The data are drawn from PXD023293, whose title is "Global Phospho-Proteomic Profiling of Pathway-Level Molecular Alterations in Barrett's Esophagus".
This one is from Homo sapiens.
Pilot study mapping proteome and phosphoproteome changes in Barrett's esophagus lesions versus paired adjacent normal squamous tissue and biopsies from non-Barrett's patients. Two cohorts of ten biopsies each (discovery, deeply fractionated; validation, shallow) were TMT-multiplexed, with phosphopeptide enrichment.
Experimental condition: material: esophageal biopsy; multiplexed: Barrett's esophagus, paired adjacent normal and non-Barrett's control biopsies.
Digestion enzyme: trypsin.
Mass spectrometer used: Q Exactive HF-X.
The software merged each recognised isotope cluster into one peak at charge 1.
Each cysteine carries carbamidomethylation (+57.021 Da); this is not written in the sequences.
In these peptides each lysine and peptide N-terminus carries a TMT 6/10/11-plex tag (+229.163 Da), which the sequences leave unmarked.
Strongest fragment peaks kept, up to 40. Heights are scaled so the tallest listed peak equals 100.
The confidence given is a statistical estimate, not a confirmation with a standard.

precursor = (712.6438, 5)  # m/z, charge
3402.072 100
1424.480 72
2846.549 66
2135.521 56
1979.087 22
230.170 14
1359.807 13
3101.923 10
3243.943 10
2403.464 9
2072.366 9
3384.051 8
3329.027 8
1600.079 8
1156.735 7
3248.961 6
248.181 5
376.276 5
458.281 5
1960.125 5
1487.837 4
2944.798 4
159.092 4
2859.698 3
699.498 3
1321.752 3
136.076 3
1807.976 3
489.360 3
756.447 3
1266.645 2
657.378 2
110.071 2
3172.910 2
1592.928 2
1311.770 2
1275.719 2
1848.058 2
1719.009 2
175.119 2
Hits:
* LDIKLDSEDKDKEGKPLLK	90%
Matched intensity: 17%; Bond coverage: 7 of 18; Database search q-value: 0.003; From protein: Elongation factor 2 (EEF2, P13639); Residues: 319-337; Taxon: Homo sapiens
Fragment annotation:
3402.072 100 = unassigned
1424.480 72 = unassigned
2846.549 66 = unassigned
2135.521 56 = unassigned
1979.087 22 = unassigned
230.170 14 = cleaved tag
1359.807 13 = unassigned
3101.923 10 = y17+
3243.943 10 = unassigned
2403.464 9 = y13+
2072.366 9 = y10+
3384.051 8 = unassigned
3329.027 8 = unassigned
1600.079 8 = y8+
1156.735 7 = b6+
3248.961 6 = unassigned
248.181 5 = unassigned
376.276 5 = y1+
458.281 5 = b2+
1960.125 5 = b11+
1487.837 4 = b9+
2944.798 4 = unassigned
159.092 4 = unassigned
2859.698 3 = unassigned
699.498 3 = y4+
1321.752 3 = unassigned
136.076 3 = unassigned
1807.976 3 = unassigned
489.360 3 = y2+
756.447 3 = unassigned
1266.645 2 = unassigned
657.378 2 = unassigned
110.071 2 = unassigned
3172.910 2 = unassigned
1592.928 2 = unassigned
1311.770 2 = unassigned
1275.719 2 = unassigned
1848.058 2 = unassigned
1719.009 2 = unassigned
175.119 2 = unassigned